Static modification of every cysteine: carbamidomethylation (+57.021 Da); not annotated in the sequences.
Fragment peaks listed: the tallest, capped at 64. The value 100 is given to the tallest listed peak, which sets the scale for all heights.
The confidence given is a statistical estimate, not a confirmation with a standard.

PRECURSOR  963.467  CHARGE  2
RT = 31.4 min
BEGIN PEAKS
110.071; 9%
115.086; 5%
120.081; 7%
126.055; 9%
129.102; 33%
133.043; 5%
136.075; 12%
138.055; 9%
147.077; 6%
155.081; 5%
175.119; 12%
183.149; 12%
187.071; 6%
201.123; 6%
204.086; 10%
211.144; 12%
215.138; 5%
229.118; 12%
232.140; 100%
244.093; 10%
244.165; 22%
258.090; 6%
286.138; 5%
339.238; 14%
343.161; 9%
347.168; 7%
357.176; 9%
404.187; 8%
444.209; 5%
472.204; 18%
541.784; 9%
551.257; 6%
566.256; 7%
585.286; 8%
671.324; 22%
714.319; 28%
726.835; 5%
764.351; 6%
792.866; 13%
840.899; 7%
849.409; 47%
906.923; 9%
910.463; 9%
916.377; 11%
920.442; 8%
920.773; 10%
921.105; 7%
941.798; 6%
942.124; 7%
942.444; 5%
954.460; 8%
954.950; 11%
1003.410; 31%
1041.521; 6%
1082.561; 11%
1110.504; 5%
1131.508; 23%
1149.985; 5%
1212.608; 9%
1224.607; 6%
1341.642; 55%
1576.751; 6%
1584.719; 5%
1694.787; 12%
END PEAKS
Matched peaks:
- y1 +R, 175.119
- y2 +G, 232.140
- y3 +N[Deamidated], 347.168
- y4 +G, 404.187
- y5 +F, 551.257
- y6 +Y, 714.319
- y8 +SD, 916.377
- y9 +S, 1003.410
- y10 +K, 1131.508
- y10²⁺, 566.256
- y12 +PI, 1341.642
- y12²⁺, 671.324
- y14²⁺ +GE, 764.351
- y15 +G, 1584.719
- y15²⁺, 792.866
- y16²⁺ +L, 849.409
- y17²⁺ +D, 906.923
- b2 +ID, 229.118
- b6, 585.286
- b12, 1212.608
- b16, 1694.787
- y13-H2O²⁺, 726.835
- y16-NH3²⁺, 840.899
- a2, 201.123
- parent-H2O²⁺, 954.460
- parent-NH3²⁺, 954.950
- internal PI-CO, 183.149
- internal GE, 187.071
- internal PI, 211.144
- internal GGE, 244.093
- internal DLG, 286.138
- internal PIK, 339.238
- internal DLGG, 343.161
- internal LGGE, 357.176
- Imm-F, 120.081
- Imm-Y, 136.075
Peptide: IDLGGEPIKSSDYFGN[Deamidated]GR, very strong
Modifications: deamidation on N16 | Chemical formula: C84H128N22O30 | Share of listed intensity explained: 69% | Backbone bonds with an ion: 14 of 17 | Residues whose order the peaks leave open: G5-E6, P7-I8, S11-D12

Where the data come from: The sample under study is from Homo sapiens. Conditions of this sample: material: urine; clinical group: healthy; extract: protein fraction (ultrafiltration retentate, digested); fraction: fraction 6; method: LC-MS/MS, Q Exactive. Fragment ions were generated by HCD.